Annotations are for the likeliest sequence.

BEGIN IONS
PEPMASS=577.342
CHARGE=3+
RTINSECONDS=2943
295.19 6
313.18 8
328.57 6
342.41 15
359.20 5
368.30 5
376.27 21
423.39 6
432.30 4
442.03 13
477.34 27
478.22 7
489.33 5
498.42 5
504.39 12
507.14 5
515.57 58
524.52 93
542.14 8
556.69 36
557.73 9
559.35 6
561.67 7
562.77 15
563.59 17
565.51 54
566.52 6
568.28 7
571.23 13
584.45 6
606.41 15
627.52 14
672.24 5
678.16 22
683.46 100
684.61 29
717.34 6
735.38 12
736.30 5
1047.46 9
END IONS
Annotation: 376.27 y1+ +K[TMT6plex]; 477.34 y2+ +T; 606.41 y3+ +E; 735.38 y4+ +E; 368.30 y4++; 432.30 y5++ +Q; 1047.46 y7+ +PS; 524.52 y7++; 584.45 b3+ +[TMT6plex]-AK[Acetyl]L; 683.46 b4+ +V; 342.41 b4++; 498.42 b7++ +PSQ; 562.77 b8++ +E; 627.52 b9++ +E; 678.16 b10++ +T; 359.20 y1-NH3+; 717.34 y4-H2O+; 423.39 y5-H2O++; 489.33 b7-H2O++; 478.22 y2+ isotope; 684.61 b4+ isotope; 736.30 y4+ isotope
First choice: [TMT6plex]-AK[Acetyl]LVPSQEETK[TMT6plex]
Match probability: 99%
Modified residues: a TMT 6/10/11-plex tag on the N-terminus, acetylation on K2 and a TMT 6/10/11-plex tag on K11 | Molecular formula: C71[13C]8H134N16[15N]2O24 | Explained intensity: 61% | Protein: Nuclear autoantigenic sperm protein (NASP, P49321) | Stretches of unproven order: A1-L3, P5-S6

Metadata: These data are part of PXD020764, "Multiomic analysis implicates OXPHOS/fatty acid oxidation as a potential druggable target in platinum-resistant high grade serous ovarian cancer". Species of origin: Homo sapiens. Recorded for this sample: material: cells; health: high grade serous ovarian cancer; extract: acetyl-lysine peptide enrichment (acetylome); multiplexed conditions: cell line pairs (platinum-sensitive and resistant), carboplatin 8 h, 24 h or vehicle, plus bridge channel. The protein sample was treated with trypsin for digestion. Instrument: Orbitrap Fusion, CID. Fragment tolerance: 0.5 m/z.